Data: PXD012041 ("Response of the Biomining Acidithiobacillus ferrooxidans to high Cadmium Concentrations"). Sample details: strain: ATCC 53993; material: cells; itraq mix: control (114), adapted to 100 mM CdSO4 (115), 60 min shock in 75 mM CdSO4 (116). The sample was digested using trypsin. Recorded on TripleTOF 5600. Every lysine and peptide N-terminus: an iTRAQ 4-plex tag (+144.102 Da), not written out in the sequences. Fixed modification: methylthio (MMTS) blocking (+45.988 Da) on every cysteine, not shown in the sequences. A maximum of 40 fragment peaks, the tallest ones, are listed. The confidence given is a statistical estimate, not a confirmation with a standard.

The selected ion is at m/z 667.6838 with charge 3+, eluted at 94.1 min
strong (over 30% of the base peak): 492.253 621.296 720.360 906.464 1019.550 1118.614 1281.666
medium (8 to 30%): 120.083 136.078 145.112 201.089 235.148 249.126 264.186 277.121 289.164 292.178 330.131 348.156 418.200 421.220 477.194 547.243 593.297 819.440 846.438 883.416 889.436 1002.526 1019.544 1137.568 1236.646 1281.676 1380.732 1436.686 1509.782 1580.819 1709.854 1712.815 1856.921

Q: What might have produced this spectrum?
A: FEAEVYVLSKEEGGR
Confidence: very high

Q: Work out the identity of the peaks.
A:
  201.09 y4-NH3++
  289.16 y3
  292.18 b1
  418.20 y4
  421.22 b2
  492.25 b3
  547.24 y5
  593.30 a4
  621.30 b4
  720.36 b5
  819.44 y6
  846.44 y14-H2O++
  883.42 b6
  889.44 y7-NH3
  906.46 y7
  1002.53 y8-NH3
  1019.55 y8
  1118.61 y9
  1281.68 y10
  1380.73 y11
  1509.78 y12
  1580.82 y13
  1709.85 y14

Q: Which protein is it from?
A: Elongation factor Tu (tuf, A0A179BLI9), residues 307 to 321 (shared; other genes: 1).

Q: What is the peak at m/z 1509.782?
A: For m/z 1509.782, the assignment is y12: the last 12 residues (EVYVLSKEEGGR), charge 1+.

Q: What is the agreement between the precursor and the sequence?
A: The calculated m/z is 667.6892, so the error is -8.1 ppm.

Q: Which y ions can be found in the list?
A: y3, y4, y5, y6, y7, y8, y9, y10, y11, y12, y13 and y14.